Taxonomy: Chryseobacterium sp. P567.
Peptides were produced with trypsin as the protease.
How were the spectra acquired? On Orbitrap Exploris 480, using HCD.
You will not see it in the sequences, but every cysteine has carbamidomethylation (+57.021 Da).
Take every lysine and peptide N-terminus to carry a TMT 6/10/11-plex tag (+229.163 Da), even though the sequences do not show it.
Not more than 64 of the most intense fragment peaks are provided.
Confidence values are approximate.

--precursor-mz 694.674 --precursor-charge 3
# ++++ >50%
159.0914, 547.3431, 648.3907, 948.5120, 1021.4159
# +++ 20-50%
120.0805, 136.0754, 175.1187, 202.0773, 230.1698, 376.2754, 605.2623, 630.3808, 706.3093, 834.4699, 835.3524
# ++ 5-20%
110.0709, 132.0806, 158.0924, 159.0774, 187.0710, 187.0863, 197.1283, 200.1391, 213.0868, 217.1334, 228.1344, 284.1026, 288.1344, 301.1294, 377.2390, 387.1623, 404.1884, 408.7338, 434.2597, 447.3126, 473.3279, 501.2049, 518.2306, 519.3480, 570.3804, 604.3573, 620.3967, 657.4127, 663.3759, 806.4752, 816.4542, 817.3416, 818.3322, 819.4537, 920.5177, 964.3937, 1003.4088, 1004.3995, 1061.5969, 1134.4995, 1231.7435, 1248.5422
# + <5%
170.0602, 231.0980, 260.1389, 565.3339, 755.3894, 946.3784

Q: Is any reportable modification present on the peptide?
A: No, there is none to report.

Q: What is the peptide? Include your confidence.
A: FGLTWNIGEETSNNDR
Est. probability: 0.99

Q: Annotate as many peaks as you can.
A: 175.1187 y1 | 404.1884 y3 | 518.2306 y4 | 605.2623 y5 | 706.3093 y6 | 835.3524 y7 | 964.3937 y8 | 1021.4159 y9 | 1134.4995 y10 | 1248.5422 y11 | 377.2390 b1 | 434.2597 b2 | 547.3431 b3 | 648.3907 b4 | 834.4699 b5 | 948.5120 b6 | 1061.5969 b7 | 158.0924 y1-NH3 | 387.1623 y3-NH3 | 501.2049 y4-NH3 | 817.3416 y7-H2O | 818.3322 y7-NH3 | 946.3784 y8-H2O | 1003.4088 y9-H2O | 630.3808 b4-H2O | 816.4542 b5-H2O | 519.3480 a3 | 620.3967 a4 | 806.4752 a5 | 920.5177 a6 | 159.0774 int GE-CO | 187.0710 int GE | 200.1391 int NI-CO | 213.0868 int ET-H2O | 228.1344 int NI | 231.0980 int ET | 260.1389 int TW-CO | 288.1344 int TW | 301.1294 int WN | 120.0805 immonium F | 159.0914 immonium W | 230.1698 cleaved tag

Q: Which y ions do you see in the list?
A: y1, y3, y4, y5, y6, y7, y8, y9, y10 and y11.

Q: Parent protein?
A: Type IX secretion system outer membrane channel protein PorV (porV, A0A411DIV8, Chryseobacterium indologenes), residues 372 to 387.

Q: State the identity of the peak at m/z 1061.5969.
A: What appears at m/z 1061.5969 is b7, namely the first 7 residues (FGLTWNI), charge 1+.